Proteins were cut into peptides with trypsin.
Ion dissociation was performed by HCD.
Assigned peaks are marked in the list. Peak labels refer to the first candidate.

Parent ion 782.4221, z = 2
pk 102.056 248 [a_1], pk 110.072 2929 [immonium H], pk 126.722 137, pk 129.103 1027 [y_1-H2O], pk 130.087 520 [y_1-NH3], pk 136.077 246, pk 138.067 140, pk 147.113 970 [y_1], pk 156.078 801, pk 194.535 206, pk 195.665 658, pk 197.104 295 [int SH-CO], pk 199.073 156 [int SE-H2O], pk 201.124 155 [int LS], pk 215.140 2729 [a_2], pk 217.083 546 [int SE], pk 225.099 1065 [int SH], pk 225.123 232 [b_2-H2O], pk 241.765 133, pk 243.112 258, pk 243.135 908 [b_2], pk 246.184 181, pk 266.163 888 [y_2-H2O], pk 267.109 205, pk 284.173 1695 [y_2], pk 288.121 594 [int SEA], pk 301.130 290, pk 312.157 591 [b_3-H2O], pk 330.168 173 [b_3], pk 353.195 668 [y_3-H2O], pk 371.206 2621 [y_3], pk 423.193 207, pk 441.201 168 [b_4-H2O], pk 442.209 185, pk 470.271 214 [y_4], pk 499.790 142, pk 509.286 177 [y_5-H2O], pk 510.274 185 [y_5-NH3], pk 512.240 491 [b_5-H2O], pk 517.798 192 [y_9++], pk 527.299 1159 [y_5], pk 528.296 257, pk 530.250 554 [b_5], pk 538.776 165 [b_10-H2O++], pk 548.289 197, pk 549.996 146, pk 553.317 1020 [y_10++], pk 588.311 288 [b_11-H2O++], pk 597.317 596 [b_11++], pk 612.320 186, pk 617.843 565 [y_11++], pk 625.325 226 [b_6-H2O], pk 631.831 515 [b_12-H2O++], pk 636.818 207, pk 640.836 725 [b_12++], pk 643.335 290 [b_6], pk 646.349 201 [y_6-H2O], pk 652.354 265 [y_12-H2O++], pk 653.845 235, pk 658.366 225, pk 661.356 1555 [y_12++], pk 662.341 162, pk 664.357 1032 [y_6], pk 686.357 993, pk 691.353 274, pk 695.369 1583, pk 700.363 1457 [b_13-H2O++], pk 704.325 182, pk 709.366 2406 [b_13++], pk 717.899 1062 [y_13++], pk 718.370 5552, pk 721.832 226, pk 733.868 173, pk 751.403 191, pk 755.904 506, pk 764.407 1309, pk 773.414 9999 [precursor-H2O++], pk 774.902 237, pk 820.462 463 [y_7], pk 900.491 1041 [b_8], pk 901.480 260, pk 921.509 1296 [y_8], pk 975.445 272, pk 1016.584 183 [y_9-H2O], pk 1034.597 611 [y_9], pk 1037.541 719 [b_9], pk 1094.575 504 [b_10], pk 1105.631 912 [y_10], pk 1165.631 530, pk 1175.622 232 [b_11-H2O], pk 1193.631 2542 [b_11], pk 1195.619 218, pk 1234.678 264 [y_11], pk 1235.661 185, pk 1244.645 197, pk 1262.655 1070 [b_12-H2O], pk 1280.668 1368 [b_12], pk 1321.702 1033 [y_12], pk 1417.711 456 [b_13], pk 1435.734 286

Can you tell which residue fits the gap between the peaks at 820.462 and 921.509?
Peak-to-peak difference 101.047; matches threonine (T), residue mass 101.048.

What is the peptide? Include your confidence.
1. ELSEALTRHGVSHK | 99%